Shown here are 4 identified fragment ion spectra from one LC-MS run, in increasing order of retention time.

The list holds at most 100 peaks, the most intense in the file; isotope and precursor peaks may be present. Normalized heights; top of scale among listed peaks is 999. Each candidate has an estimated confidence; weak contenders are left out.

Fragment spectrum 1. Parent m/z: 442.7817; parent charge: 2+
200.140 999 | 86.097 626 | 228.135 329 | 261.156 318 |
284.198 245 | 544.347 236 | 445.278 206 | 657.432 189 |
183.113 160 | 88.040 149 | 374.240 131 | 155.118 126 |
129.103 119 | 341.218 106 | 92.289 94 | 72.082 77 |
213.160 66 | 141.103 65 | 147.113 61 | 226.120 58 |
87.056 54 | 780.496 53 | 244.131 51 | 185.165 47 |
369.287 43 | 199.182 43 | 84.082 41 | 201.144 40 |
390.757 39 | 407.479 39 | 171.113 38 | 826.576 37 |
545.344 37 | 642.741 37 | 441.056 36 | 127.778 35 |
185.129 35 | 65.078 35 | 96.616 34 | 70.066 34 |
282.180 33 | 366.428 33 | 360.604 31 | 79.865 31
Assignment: NLIVAINK
Reliability: near certain
Elemental formula: C40H73N11O11
Calculated monoisotopic mass: 883.5491 Da
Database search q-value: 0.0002
Measured neutral mass: 883.549 Da
Ions assigned:
  147.113 y1
  261.156 y2
  374.240 y3
  445.278 y4
  544.347 y5
  657.432 y6
  228.135 b2
  341.218 b3
  129.103 y1-H2O
  244.131 y2-NH3
  87.056 a1
  200.140 a2
  171.113 internal VA
  185.129 internal AI
  185.165 internal IV-CO
  213.160 internal IV
  284.198 internal IVA
  72.082 imm V
  84.082 imm K-NH3
  86.097 imm L/I
  201.144 a2 isotope

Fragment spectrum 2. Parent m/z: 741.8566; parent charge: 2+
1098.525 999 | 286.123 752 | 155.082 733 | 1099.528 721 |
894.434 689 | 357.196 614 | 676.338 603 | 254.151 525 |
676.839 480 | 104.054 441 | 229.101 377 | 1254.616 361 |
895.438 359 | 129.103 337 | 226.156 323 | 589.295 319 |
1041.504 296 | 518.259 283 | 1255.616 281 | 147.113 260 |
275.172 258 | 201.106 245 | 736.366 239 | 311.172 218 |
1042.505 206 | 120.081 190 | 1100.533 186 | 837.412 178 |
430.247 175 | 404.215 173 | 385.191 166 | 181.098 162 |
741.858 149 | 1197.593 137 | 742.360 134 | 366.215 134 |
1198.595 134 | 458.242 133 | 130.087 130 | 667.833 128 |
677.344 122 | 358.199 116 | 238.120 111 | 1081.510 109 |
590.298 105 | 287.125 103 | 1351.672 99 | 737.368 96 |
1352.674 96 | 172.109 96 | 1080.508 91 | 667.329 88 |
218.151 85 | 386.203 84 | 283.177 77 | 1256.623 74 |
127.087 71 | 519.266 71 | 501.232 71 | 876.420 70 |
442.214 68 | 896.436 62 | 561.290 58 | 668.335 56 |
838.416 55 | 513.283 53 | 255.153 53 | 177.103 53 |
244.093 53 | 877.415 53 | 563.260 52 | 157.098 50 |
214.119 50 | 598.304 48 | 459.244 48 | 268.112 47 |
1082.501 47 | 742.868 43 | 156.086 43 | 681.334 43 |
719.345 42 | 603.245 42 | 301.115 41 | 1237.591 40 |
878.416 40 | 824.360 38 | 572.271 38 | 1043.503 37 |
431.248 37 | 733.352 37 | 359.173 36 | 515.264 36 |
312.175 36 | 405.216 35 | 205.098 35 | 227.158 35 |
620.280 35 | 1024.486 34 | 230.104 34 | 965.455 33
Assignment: MPGVGFGTFANEGAK
Reliability: near certain
Elemental formula: C66H99N17O20S
Calculated monoisotopic mass: 1481.6973 Da
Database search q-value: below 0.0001
Protein match: NADP-dependent oxidoreductase domain-containing protein (FUG_LOCUS562588, A0A2H3GPW0)
Measured neutral mass: 1481.699 Da
Ions assigned:
  147.113 y1
  218.151 y2
  275.172 y3
  404.215 y4
  518.259 y5
  589.295 y6
  736.366 y7
  837.412 y8
  1041.504 y10
  1098.525 y11
  1197.593 y12
  1254.616 y13
  1351.672 y14
  676.338 y14++
  229.101 b2
  286.123 b3
  385.191 b4
  442.214 b5
  965.455 b10
  129.103 y1-H2O
  130.087 y1-NH3
  386.203 y4-H2O
  501.232 y5-NH3
  572.271 y6-NH3
  719.345 y7-NH3
  1080.508 y11-H2O
  1237.591 y13-NH3
  667.329 y14-H2O++
  268.112 b3-H2O
  201.106 a2
  357.196 a4
  733.352 parent-NH3++
  741.858 parent++
  127.087 internal PG-CO
  155.082 internal PG
  157.098 internal GV
  177.103 internal GF-CO
  205.098 internal GF
  214.119 internal GVG
  244.093 internal NE
  254.151 internal PGV
  301.115 internal NEG
  311.172 internal PGVG
  458.242 internal PGVGF
  515.264 internal PGVGFG
  104.054 imm M
  120.081 imm F
  156.086 internal PG isotope
  230.104 b2 isotope
  255.153 internal PGV isotope
  287.125 b3 isotope
  312.175 internal PGVG isotope
  358.199 a4 isotope
  405.216 y4 isotope
  459.244 internal PGVGF isotope
  519.266 y5 isotope
  590.298 y6 isotope
  667.833 y14-H2O++ isotope
  668.335 y14-H2O++ 2nd isotope
  676.839 y14++ isotope
  677.344 y14++ 2nd isotope
  737.368 y7 isotope
  742.360 parent++ isotope
  742.868 parent++ 2nd isotope
  838.416 y8 isotope
  1042.505 y10 isotope
  1043.503 y10 2nd isotope
  1081.510 y11-H2O isotope
  1099.528 y11 isotope
  1100.533 y11 2nd isotope
  1198.595 y12 isotope
  1255.616 y13 isotope
  1256.623 y13 2nd isotope
  1352.674 y14 isotope

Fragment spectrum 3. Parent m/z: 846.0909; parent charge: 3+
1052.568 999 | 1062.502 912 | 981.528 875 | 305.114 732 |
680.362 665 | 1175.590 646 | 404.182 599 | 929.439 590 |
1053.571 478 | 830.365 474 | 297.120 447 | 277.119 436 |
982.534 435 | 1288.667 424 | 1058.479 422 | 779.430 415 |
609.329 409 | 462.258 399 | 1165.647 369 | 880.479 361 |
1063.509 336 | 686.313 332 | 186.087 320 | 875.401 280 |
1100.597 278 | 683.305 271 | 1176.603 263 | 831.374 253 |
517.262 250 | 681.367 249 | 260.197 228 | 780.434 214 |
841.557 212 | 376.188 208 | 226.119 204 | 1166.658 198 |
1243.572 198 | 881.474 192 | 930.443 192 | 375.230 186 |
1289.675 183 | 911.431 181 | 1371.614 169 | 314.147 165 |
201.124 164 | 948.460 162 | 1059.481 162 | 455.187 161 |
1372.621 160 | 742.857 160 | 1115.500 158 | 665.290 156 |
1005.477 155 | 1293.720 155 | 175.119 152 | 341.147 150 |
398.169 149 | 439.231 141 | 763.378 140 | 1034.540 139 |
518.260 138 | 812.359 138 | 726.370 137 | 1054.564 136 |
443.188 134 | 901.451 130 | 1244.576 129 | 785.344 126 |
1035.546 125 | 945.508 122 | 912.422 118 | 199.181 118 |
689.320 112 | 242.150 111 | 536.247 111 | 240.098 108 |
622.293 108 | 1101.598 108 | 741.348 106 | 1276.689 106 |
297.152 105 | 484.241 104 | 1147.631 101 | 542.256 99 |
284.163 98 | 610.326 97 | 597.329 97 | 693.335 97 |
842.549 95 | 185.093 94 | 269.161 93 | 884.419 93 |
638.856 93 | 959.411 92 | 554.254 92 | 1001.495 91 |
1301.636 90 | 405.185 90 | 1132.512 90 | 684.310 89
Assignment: VGGPQDEFVEGQQLATTVAFSDLK
Reliability: near certain
Elemental formula: C112H174N28O39
Calculated monoisotopic mass: 2535.2493 Da
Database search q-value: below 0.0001
Protein match: Transcription initiation factor IIB (FUG_LOCUS145449, A0A2H3G4R2)
Measured neutral mass: 2535.251 Da
Ions assigned:
  260.197 y2
  375.230 y3
  462.258 y4
  609.329 y5
  680.362 y6
  779.430 y7
  880.479 y8
  981.528 y9
  1052.568 y10
  1165.647 y11
  1293.720 y12
  439.231 b5
  554.254 b6
  683.305 b7
  830.365 b8
  929.439 b9
  1058.479 b10
  1115.500 b11
  1243.572 b12
  1371.614 b13
  1034.540 y10-H2O
  1147.631 y11-H2O
  1276.689 y12-NH3
  536.247 b6-H2O
  665.290 b7-H2O
  812.359 b8-H2O
  911.431 b9-H2O
  912.422 b9-NH3
  186.087 internal GQ
  201.124 internal TV
  226.119 internal PQ
  242.150 internal QL
  277.119 internal EF
  314.147 internal GQQ
  341.147 internal PQD
  376.188 internal EFV
  398.169 internal GPQD
  443.188 internal EGQQ
  681.367 y6 isotope
  684.310 b7 isotope
  780.434 y7 isotope
  831.374 b8 isotope
  930.443 b9 isotope
  982.534 y9 isotope
  1035.546 y10-H2O isotope
  1053.571 y10 isotope
  1059.481 b10 isotope
  1166.658 y11 isotope
  1244.576 b12 isotope
  1372.621 b13 isotope

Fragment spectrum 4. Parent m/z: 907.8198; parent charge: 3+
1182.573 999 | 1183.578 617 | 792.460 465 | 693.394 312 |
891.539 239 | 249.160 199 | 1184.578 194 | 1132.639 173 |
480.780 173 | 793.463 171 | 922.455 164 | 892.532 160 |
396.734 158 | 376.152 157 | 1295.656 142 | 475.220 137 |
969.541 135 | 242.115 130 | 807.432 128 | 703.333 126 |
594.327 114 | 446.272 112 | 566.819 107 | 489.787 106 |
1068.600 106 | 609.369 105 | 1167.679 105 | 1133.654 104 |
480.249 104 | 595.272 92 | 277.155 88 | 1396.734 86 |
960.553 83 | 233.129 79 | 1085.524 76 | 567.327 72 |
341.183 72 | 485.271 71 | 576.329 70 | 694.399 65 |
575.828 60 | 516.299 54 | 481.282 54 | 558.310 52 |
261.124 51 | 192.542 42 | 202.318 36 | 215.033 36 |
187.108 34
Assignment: YLPPATQVVVVSATLPYDVLDMTTK
Reliability: very likely
Elemental formula: C125H201N27O38S
Calculated monoisotopic mass: 2720.4347 Da
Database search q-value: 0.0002
Protein match: ATP-dependent RNA helicase FAL1 (FAL1, Q4IAA0)
Measured neutral mass: 2720.438 Da
Ions assigned:
  480.249 y4
  595.272 y5
  807.432 y7
  922.455 y8
  1085.524 y9
  1182.573 y10
  1295.656 y11
  277.155 b2
  969.541 b9
  1167.679 b11
  249.160 a2
  187.108 internal VS
  233.129 internal PY-CO
  261.124 internal PY
  376.152 internal PYD
  475.220 internal PYDV
  594.327 internal PPATQV
  703.333 internal PYDVLD
  1183.578 y10 isotope
  1184.578 y10 2nd isotope

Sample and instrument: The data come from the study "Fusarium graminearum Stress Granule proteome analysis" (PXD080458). Biological source: Fusarium graminearum. The study characterises heat shock-induced stress granule-like structures in the wheat pathogen Fusarium graminearum, using purification followed by RNA-seq and proteomics. Proteins in the stress granule-enriched fraction were compared with whole-cell lysate under heat shock to find putative stress granule components, such as the mRNA export factor FgYra1. Stress granule-enriched fraction separated by SDS-PAGE; bands excised and trypsin digested; EASY-nLC-1000 with PepMap C18, 90 min gradient; Q Exactive, positive mode, data-dependent top-10 HCD. Conditions of this sample: extract: stress granule-enriched fraction. Proteolysis was carried out with trypsin. MS instrument: Q Exactive.